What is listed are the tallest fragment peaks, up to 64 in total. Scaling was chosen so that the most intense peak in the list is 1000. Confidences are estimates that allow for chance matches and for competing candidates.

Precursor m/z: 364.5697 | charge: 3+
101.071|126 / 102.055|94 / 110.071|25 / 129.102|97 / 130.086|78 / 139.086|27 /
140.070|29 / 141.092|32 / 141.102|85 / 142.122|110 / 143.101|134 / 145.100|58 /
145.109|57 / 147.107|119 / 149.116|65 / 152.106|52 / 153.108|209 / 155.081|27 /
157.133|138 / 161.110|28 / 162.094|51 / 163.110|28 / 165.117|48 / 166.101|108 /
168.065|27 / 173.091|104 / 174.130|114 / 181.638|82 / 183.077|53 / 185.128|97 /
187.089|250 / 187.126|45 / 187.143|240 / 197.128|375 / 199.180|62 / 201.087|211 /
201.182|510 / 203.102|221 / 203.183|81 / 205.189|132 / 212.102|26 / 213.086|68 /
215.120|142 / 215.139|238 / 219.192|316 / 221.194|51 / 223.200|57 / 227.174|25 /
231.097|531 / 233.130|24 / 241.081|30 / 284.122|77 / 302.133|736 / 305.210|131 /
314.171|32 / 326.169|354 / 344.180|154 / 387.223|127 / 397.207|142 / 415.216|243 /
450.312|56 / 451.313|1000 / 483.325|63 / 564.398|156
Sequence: ITEALLK(itraq8) [tentative, 50%] / ITEALIK(itraq8) [tentative, 50%]
The sequence fits with Ile and with Leu.
Observed mass: 1090.687 Da
Interpreted peaks for the leading candidate:
  102.055 imm. E
  187.143 a2
  197.128 b2-H2O
  215.139 b2
  284.122 int. TEA-H2O
  302.133 int. TEA
  305.210 intact tag
  314.171 int. EAL
  326.169 b3-H2O
  344.180 b3
  387.223 a4
  397.207 b4-H2O
  415.216 b4
  451.313 y1
  564.398 y2

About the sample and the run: The sample was digested using trypsin. Analysis was carried out on Q Exactive.